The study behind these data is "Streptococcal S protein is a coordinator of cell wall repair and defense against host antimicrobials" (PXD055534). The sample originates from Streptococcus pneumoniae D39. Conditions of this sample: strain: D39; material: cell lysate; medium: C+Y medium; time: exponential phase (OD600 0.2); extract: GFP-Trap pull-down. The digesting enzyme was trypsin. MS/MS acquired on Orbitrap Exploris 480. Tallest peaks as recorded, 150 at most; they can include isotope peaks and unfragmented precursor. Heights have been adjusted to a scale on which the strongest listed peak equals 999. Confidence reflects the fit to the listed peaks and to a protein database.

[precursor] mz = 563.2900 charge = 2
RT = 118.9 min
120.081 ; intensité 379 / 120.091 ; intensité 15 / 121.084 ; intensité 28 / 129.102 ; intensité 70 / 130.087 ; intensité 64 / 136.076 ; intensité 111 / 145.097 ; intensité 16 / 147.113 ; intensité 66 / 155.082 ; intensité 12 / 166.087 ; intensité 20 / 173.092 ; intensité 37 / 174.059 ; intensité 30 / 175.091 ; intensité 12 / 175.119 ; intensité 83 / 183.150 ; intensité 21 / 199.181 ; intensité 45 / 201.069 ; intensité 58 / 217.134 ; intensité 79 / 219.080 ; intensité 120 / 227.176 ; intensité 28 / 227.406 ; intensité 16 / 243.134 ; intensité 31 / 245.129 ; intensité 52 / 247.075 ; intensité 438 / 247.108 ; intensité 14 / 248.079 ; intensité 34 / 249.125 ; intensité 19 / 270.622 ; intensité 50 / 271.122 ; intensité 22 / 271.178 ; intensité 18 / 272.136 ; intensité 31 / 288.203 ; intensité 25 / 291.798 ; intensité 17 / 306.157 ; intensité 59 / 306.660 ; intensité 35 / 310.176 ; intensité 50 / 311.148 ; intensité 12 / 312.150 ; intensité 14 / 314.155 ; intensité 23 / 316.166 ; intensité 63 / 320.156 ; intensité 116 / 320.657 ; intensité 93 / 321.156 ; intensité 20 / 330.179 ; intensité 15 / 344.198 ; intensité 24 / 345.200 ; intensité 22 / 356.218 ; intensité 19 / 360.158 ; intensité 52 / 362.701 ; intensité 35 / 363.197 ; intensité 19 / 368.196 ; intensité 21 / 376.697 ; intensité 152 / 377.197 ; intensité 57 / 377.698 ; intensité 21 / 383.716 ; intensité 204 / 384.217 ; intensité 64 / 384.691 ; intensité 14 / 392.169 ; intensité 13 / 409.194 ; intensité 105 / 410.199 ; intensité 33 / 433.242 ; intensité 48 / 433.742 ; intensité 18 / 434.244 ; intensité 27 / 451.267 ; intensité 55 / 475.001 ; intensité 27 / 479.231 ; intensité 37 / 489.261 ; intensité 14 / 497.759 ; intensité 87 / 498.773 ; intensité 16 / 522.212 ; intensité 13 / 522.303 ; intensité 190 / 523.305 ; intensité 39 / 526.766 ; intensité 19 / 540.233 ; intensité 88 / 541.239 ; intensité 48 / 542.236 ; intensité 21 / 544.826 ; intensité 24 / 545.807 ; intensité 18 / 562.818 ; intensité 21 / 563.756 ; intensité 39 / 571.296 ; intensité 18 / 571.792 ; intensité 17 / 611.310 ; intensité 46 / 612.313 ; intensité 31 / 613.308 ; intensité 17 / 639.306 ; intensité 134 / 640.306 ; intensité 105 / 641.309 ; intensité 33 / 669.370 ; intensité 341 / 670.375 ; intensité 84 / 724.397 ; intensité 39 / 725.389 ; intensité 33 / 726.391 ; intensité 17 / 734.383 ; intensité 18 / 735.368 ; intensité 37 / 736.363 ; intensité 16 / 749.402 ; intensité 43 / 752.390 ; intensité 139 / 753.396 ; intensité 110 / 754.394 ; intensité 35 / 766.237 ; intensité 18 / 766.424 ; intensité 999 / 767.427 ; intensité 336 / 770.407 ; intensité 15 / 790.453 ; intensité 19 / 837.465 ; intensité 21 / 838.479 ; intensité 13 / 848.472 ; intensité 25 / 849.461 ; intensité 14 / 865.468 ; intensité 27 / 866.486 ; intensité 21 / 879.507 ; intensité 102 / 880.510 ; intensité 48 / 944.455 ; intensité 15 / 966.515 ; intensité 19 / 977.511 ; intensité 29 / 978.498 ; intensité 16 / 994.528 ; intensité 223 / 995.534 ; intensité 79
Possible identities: {"MDLPFAYIR": "99%"}
Chemical formula: C53H80N12O13S
Precursor error: -3.0 ppm
Cleavages seen: 8 of 8
Taxon: Streptococcus pneumoniae
Order not shown by the fragments: none
Identified fragments: y6+ (766.424), b2+ (247.075), imm. F (120.081), y5+ (669.370), y6+ 13C (767.427), y8+ (994.528), y6++ (383.716), y4+ (522.303), a2+ (219.080), imm. Y (136.076), y7+ (879.507), y5+ 13C (670.375), y1+ (175.119), internal-PF-CO (217.134), y8+ 13C (995.534), y6++ 13C (384.217), internal-PFA (316.166), y3+ (451.267), internal-PF (245.129), b3+ (360.158), y7+ 13C (880.510), y6-NH3+ (749.402), y4+ 13C (523.305), internal-PFAY (479.231), b2+ 13C (248.079), y8-NH3+ (977.511), imm. F 13C (121.084), y2+ (288.203), y2-NH3+ (271.178), y8-NH3++ (489.261)